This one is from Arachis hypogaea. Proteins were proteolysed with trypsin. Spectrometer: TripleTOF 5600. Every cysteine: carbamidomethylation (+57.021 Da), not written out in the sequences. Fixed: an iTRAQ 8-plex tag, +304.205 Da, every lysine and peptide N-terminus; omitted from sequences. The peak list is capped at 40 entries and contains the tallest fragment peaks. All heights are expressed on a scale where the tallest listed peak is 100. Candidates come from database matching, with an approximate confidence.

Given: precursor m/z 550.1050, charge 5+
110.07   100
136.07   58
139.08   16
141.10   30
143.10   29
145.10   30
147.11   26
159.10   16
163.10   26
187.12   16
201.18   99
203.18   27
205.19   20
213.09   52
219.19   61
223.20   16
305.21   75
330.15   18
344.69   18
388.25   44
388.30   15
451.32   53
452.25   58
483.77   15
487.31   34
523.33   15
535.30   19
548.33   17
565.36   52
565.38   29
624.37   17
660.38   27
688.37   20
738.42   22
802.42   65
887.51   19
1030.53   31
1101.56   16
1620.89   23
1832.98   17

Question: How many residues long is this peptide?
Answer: Residues: 16.

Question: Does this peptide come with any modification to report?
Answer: Yes. To be listed: oxidation on M1.

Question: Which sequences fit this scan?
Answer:
#1 M[+15.9949]VHNIDASKPDYSVNK (0.99)

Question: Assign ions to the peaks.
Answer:
- imm. H, 110.07
- b4, 802.42
- b1, 452.25
- y1, 451.32
- y2, 565.36
- b6, 1030.53
- a3, 660.38
- b9, 1620.89
- b4-CH4SO, 738.42
- b3, 688.37
- b3²⁺, 344.69
- b3-CH4SO, 624.37
- b11, 1832.98
- y2-NH3, 548.33
- b7, 1101.56
- a2, 523.33

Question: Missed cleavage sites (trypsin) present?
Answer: The peptide contains none.

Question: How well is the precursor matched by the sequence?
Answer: The expected m/z is 550.1050, making the error -0.1 ppm.